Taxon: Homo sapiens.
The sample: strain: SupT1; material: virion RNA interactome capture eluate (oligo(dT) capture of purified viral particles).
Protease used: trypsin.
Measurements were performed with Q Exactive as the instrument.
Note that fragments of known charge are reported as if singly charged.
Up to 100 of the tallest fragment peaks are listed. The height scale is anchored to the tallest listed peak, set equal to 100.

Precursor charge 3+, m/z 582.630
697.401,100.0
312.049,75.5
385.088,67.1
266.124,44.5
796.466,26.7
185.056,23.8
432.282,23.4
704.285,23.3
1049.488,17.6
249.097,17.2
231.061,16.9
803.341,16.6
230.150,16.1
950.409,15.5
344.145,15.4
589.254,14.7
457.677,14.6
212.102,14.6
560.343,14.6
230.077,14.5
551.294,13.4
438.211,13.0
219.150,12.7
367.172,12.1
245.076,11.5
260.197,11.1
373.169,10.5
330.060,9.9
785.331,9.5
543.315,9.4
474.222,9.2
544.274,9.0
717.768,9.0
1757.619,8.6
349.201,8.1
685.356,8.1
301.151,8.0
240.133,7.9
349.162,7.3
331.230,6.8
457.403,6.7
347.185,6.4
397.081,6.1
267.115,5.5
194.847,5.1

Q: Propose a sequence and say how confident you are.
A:
1. N[Deamidated]DTKEDVFVHQTAIK | probable

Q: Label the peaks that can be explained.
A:
b2 231.061
y2 260.197
internal QTA 301.151
y3 331.230
internal EDV 344.145
internal HQT-H2O 349.162
y6^2+ 349.201
internal HQT 367.172
internal KED 373.169
y4 432.282
internal HQTA 438.211
internal DTKE 474.222
y5-NH3 543.315
y5 560.343
b5 589.254
y6 697.401
b7-H2O 785.331
y7 796.466
b7 803.341
b8 950.409
b9 1049.488

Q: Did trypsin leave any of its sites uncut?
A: Number missed: 1, directly after K4.

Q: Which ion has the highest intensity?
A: You are looking at y6 at m/z 697.401, which corresponds to the last 6 residues (HQTAIK), charge 1+.

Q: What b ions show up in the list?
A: b2, b5, b7, b8 and b9.

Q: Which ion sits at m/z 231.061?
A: m/z: 231.061 | Ion: b2 | Description: the first 2 residues (ND), charge 1+